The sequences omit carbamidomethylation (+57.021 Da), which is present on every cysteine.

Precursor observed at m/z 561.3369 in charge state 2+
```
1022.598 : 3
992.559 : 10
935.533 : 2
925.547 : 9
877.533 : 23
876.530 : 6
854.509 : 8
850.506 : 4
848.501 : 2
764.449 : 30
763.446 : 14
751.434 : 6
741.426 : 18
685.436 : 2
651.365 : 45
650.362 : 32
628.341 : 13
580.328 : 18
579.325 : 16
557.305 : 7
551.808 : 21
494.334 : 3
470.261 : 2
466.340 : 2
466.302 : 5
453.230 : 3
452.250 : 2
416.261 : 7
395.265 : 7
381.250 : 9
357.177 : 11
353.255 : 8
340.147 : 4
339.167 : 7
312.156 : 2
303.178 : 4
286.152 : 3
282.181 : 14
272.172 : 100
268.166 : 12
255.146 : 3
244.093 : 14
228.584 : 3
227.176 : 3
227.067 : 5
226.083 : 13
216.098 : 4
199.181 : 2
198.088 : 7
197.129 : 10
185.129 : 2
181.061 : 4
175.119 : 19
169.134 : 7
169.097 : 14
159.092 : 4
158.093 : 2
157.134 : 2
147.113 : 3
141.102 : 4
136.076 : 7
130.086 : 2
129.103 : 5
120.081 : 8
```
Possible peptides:
1. VPAILAGLDPR (99%)
PTMs: none; Bonds covered: 8 of 10; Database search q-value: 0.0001; From protein: Centrosomal protein of 120 kDa (CEP120, Q8N960); Organism: Homo sapiens; Neutral mass: 1120.659 Da; Order taken from the database: G7-D9
Peak annotations: y_1-NH3 at 158.09, a_2 at 169.13, y_1 at 175.12, b_2 at 197.13, y_2-NH3 at 255.15, b_3 at 268.17, y_2 at 272.17, internal PAI at 282.18, a_4 at 353.26, b_4 at 381.25, internal PAIL at 395.27, internal PAILA at 466.30, a_5 at 466.34, b_5 at 494.33, y_5 at 557.31, y_6 at 628.34, y_7 at 741.43, b_9 at 850.51, y_8 at 854.51, y_9 at 925.55, y_10 at 1022.60
Probably co-isolated: QDLLAYLQR, charge 2, m/z 560.31; its peaks: b_2 at 244.09, y_2 at 303.18, b_3 at 357.18, y_3 at 416.26, b_4 at 470.26, y_4 at 579.33, y_5 at 650.36, y_6 at 763.45, y_7 at 876.53

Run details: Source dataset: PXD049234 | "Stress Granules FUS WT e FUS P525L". Sample source (organism): Homo sapiens. Recorded for this sample: material: stress granule immunoprecipitate; genotype: FUS wild type; treatment: anti-GFP pull-down (GFP-G3BP1); stress: sodium arsenite 0.5 mM. Enzyme used for proteolysis: trypsin. MS instrument: Orbitrap Exploris 480 | fragmentation: HCD.